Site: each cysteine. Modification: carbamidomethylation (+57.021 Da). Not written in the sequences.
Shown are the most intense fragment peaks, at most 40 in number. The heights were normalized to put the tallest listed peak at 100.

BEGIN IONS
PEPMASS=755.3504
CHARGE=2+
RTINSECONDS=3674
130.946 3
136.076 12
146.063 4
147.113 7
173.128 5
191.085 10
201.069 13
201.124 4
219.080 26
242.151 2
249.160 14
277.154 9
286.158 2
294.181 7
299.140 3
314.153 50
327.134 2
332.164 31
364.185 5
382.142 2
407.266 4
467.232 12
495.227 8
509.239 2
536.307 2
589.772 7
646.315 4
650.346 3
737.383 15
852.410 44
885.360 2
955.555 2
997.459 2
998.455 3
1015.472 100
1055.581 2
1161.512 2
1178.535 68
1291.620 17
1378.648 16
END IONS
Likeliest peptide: MSLYYDSNELFK - confident, 99%
Molecular formula: C69H100N14O22S; Calculated mass: 1508.6857 Da; Bond coverage: 11 of 11; Protein's organism: Schizosaccharomyces pombe; Measured neutral mass: 1508.686 Da; Residues whose order the peaks leave open: none
Interpreted peaks: 136.076 [Imm-Y], 147.113 [y_1], 173.128 [int(SL-CO)], 191.085 [a_2], 201.069 [b_2-H2O], 201.124 [int(SL)], 219.080 [b_2], 277.154 [y_2-NH3], 294.181 [y_2], 299.140 [int(YY-CO)], 314.153 [b_3-H2O], 327.134 [int(YY)], 332.164 [b_3], 364.185 [int(SLY)], 407.266 [y_3], 467.232 [a_4], 495.227 [b_4], 536.307 [y_4], 589.772 [y_9^2], 646.315 [y_10^2], 650.346 [y_5], 737.383 [y_6], 852.410 [y_7], 997.459 [y_8-H2O], 998.455 [y_8-NH3], 1015.472 [y_8], 1161.512 [y_9-NH3], 1178.535 [y_9], 1291.620 [y_10], 1378.648 [y_11]

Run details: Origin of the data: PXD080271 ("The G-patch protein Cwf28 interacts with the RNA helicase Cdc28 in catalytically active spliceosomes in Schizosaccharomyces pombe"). The material is from Schizosaccharomyces pombe. Sample conditions: strain: h- cwf28-TAP::KanMX4; genotype: Cwf28 C-terminally TAP-tagged; material: tandem affinity purification eluate from cells; treatment: bait: Cwf28-TAP; medium: YE + 5S, 32 °C; extract: tandem affinity purification, tryptic digest. The digest was prepared with trypsin. Measured on LTQ Orbitrap Elite (HCD).